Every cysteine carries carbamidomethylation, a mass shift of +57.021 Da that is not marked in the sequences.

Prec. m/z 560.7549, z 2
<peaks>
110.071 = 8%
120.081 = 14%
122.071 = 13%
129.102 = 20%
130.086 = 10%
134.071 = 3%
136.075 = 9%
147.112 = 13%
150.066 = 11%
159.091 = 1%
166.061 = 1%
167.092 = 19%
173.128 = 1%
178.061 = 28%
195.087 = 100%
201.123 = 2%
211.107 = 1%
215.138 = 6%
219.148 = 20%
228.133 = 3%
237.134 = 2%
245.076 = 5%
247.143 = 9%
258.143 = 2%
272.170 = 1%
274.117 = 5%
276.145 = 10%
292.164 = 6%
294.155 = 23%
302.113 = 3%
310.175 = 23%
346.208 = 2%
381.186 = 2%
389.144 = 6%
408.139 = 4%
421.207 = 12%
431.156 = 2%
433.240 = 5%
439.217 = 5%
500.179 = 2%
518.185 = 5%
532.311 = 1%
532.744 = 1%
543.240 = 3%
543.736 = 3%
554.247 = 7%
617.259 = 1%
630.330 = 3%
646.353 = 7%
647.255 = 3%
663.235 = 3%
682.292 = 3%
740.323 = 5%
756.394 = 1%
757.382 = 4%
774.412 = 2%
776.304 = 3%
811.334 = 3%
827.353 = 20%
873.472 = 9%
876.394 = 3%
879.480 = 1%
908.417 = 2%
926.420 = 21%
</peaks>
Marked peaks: y1 +K 147.112, y2 +Y 310.175, y3 +E 439.217, y4 +D 554.247, y5 +W 740.323, y6 +S 827.353, y7 +V 926.420, b2 +GH 195.087, b3 +V 294.155, b4 +S 381.186, b6 +WD 682.292, b7 +E 811.334, y1-H2O 129.102, y1-NH3 130.086, y2-H2O 292.164, y3-H2O 421.207, y7-H2O 908.417, b3-H2O 276.145, a2 167.092, internal HV 237.134, internal DE 245.076, internal SW 274.117, internal WD 302.113, internal SWD 389.144, internal DEY 408.139, internal WDE 431.156, internal SWDE 518.185, immonium H 110.071, immonium Y 136.075, immonium W 159.091
Top candidate: GHVSWDEYK 0.99
Error: -2.9 ppm
Explained intensity: 67%
Bonds covered: 7 of 8
Taxon: Homo sapiens
Neutral mass: 1119.495 Da
Stretches of unproven order: G1-H2

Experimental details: The sample was sourced from Homo sapiens. Fragmentation: HCD.